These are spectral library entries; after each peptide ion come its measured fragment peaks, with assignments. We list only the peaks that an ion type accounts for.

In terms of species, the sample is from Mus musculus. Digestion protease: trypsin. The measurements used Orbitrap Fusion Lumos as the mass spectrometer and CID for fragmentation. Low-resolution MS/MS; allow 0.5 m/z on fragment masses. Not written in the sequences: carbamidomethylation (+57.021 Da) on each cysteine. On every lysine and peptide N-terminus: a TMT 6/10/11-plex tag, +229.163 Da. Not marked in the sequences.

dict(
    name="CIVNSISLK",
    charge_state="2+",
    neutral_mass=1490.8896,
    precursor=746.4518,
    m_z=np.array([358.2,362.2,376.3,390.2,475.4,489.2,503.2,558.3,576.4,602.3,689.5,716.1,737.2,776.4,785.3,803.2,890.5,898.6,989.5,1098.7,1102.5,1116.6]),
    height=np.array([9,15,38,40,15,18,17,14,47,26,30,58,100,33,10,16,40,7,40,14,23,9]),
    ann=["y1-H2O","a1","y1","b1","a2","y2","b2","y3-H2O","y3","b3","y4","b4","precursor-H2O²⁺","y5","b5-H2O","b5","y6","b6-H2O","y7","b8-H2O","y8","b8"]
)
Confidence: near certain

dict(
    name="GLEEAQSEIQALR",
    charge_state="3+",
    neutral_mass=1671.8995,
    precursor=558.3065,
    m_z=np.array([175.0,288.2,359.2,365.2,408.8,429.2,463.8,472.8,487.3,528.3,552.3,593.9,600.3,601.3,658.2,659.3,693.4,729.4,749.9,816.5]),
    height=np.array([8,19,19,46,10,28,75,44,56,74,50,51,58,15,42,5,100,47,37,46]),
    ann=["y1","y2","y3","y6²⁺","y7²⁺","b6²⁺","b7-H2O²⁺ or y8-H2O²⁺","y8²⁺ or b7²⁺","y4","b8-H2O²⁺","precursor-H2O³⁺","b9²⁺","y5","y5 13C","b4","b4 13C","b11²⁺","y6 or b5","b12²⁺","y7"]
)
Confidence: near certain

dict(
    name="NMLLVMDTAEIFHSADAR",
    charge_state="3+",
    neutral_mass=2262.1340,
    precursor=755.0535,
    m_z=np.array([246.2,519.3,588.3,600.9,609.3,656.3,674.8,701.3,723.3,732.6,800.5,801.6,803.2,873.2,916.4,917.4,931.4,1009.9,1045.3]),
    height=np.array([12,8,6,11,5,15,9,10,11,8,13,7,13,13,15,11,10,100,9]),
    ann=["y2","y5","b3","b9-H2O²⁺ or y11-NH3²⁺","y11²⁺","y6","b10²⁺","b4","y13-H2O²⁺","y13²⁺","b5","b5 13C","y7","b13²⁺","y8","y8 13C","b6","b16²⁺","y9 or b17²⁺"]
)
Confidence: near certain

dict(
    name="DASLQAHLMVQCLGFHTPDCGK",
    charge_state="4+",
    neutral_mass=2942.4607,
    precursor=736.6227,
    m_z=np.array([477.1,533.3,593.3,594.3,616.2,617.3,708.2,712.6,744.4,745.4,792.9,805.3,806.4,815.3,825.4,848.9,874.5,906.4,907.4,1043.4,1044.4,1065.1]),
    height=np.array([100,42,25,9,12,4,20,20,14,7,16,94,49,41,15,5,22,19,10,4,3,5]),
    ann=["b7²⁺","b8²⁺","y3","y3 13C","b4","b4 13C","y4","b11²⁺","b5","b5 13C","b12²⁺","y5","y5 13C","b6","y12²⁺","b13²⁺","y13²⁺","y6","y6 13C","y7","y7 13C","y16²⁺"]
)
Confidence: near certain

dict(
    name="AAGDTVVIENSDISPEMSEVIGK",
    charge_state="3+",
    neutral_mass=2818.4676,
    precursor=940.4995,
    m_z=np.array([376.4,433.3,434.3,546.6,644.1,701.6,709.9,744.2,758.2,774.4,801.7,843.4,844.4,861.6,862.5,868.1,956.4,957.4,992.4,1085.5,1088.4,1128.6,1137.9,1194.0,1200.6,1218.6,1219.6,1305.6,1401.7,1514.9,1601.9,1602.9]),
    height=np.array([25,97,17,69,41,40,10,37,65,14,100,67,25,25,9,12,51,38,9,23,15,10,78,14,14,74,71,65,12,54,34,40]),
    ann=["y1","y2","y2 13C","y3","b11²⁺","b12²⁺","y11²⁺","b6","b13²⁺","y5","b14²⁺","b7","b7 13C","y6","y6 13C","y14²⁺","b8","b8 13C","y7","b9","y18²⁺ or b19²⁺","b20-H2O²⁺","b20²⁺","b21²⁺","y9-H2O","y9","y9 13C","y10","b12","b13","b14","b14 13C"]
)
Confidence: near certain